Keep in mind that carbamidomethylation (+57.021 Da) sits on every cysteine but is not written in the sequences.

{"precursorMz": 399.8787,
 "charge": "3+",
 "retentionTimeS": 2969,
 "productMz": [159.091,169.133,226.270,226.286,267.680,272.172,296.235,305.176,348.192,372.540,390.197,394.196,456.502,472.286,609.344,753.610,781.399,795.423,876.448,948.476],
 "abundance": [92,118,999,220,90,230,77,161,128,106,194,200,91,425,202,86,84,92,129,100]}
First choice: M[Oxidation]LAAWHSIPR
Certainty: 90%
Runners-up: none found
Modified residues: oxidation on M1
Molecular formula: C54H84N16O13S
Monoisotopic mass: 1196.6124 Da
Error: +1.5 ppm
Share of listed intensity explained: 31%
Cleavages seen: 4 of 9
Protein: Rubisco LSMT substrate-binding domain-containing protein (CHLRE_09g388500v5, A0A2K3DDP1)
Residues: 670-679
Ion assignments: imm W (159.091) | y2 (272.172) | y5 2+ (305.176) | y4 (472.286) | y5 (609.344) | y6 (795.423)

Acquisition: Organisms in this study: Synechocystis sp. PCC 6803 and Chlamydomonas reinhardtii. Sample conditions: extract: co-immunoprecipitation eluate, in-gel trypsin digest. Digest: trypsin. Precursor fragmentation: HCD.